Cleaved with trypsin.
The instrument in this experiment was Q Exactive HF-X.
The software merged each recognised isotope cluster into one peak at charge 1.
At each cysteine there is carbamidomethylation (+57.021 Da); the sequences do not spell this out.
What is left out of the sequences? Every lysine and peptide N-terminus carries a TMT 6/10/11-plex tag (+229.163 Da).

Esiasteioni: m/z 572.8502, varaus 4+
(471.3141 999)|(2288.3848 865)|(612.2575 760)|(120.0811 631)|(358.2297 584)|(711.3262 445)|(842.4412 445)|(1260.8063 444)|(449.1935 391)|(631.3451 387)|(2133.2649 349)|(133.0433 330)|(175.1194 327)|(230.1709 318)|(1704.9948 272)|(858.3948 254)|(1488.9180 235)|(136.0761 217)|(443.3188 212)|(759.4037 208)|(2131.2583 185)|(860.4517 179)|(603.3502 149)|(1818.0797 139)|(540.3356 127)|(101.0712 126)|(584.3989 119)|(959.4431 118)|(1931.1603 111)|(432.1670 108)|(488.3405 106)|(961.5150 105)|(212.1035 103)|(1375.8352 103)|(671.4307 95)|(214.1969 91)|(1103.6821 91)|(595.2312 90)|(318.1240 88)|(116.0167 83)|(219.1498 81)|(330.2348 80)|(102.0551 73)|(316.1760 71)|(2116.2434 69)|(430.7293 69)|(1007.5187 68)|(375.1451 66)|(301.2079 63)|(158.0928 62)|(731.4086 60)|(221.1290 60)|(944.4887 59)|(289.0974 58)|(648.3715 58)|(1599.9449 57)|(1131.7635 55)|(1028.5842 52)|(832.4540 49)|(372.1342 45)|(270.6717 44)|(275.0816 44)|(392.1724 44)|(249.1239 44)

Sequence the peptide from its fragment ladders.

The neutral mass calculated from the precursor m/z 572.8502 and charge 4+ is 2287.372 Da.

y ions, from the C-terminus, starting at water plus a proton (19.018):
y1 175.1194: +156.1016 = R
y(n) 1131.7635: +956.6441 = residues left unassigned
y(n) 1260.8063: +129.0428 = E
y(n) 1375.8352: +115.0289 = D
y(n) 1488.9180: +113.0828 = L/I
y(n) 1704.9948: +216.0768 = a mass that would fit D + T, or E + S
y(n) 1818.0797: +113.0849 = L/I
y(n) 1931.1603: +113.0806 = L/I
MH+ minus the last y ion: 357.22 = Q with the terminal +229.16

Series: b; read from: N-terminus; start: a proton (1.007):
b1 358.2297: +357.2224 = Q with the terminal +229.16
b2 471.3141: +113.0844 = L/I
b3 584.3989: +113.0848 = L/I
b4 671.4307: +87.0318 = S
b(n) 1028.5842: +357.1535 = residues left unassigned

Between the cleavages of b 671.4307 and y 1488.9180, by the precursor mass: 129.04 = E

So far the sequence reads QLLSELDE[956.6441]R, with masses in place of the unread parts. Each L may be isoleucine.

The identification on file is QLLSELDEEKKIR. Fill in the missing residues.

- EK(+229.16)K(+229.16)I: calculated 956.642, observed 956.6441
Total: 2287.372 Da calculated, 2287.372 Da from the precursor.

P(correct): 99%
Labelled peaks:
471.3141  b2
2288.3848  precursor
358.2297  b1
1260.8063  y6
175.1194  y1
230.1709  tag ion
1704.9948  y10
1488.9180  y8
443.3188  a2
1818.0797  y11
101.0712  imm. Q
584.3989  b3
1931.1603  y12
1375.8352  y7
671.4307  b4
330.2348  a1
102.0551  imm. E
158.0928  y1-NH3
1599.9449  y9-H2O
1131.7635  y5
1028.5842  b7